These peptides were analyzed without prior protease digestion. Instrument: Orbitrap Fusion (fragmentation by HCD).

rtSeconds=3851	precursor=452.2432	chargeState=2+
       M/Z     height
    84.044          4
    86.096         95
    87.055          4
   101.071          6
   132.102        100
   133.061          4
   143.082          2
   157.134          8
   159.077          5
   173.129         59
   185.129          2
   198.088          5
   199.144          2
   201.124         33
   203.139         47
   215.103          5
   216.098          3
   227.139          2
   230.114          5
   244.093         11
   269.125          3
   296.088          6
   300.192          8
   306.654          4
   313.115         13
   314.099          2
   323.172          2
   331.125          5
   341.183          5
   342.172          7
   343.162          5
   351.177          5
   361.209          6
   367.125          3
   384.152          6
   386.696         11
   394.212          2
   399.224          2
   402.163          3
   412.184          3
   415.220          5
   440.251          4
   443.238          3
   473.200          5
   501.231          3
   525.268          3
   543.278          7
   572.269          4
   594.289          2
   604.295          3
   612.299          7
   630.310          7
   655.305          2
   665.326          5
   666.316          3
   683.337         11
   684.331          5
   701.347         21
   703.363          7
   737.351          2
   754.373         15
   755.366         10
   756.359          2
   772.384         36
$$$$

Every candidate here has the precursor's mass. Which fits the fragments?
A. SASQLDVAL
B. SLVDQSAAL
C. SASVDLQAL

Select B (SLVDQSAAL).

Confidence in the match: 0.99
Peak labels:
ion	m/z
y1	132.10
y2	203.14
y4	361.21
y6	604.30
y7	703.36
b2	201.12
b3	300.19
b4	415.22
b5	543.28
b6	630.31
b7	701.35
b8	772.38
y2-H2O	185.13
b5-H2O	525.27
b6-H2O	612.30
b7-H2O	683.34
b8-H2O	754.37
a2	173.13
precursor-H2O++	443.24
AA internal	143.08
SA internal	159.08
QS-H2O internal	198.09
VD internal	215.10
QS internal	216.10
SAA internal	230.11
DQ internal	244.09
DQS-H2O internal	313.12
DQS internal	331.13
VDQ internal	343.16
DQSA internal	402.16
imm(Q-NH3)	84.04
imm(L/I)	86.10
imm(Q)	101.07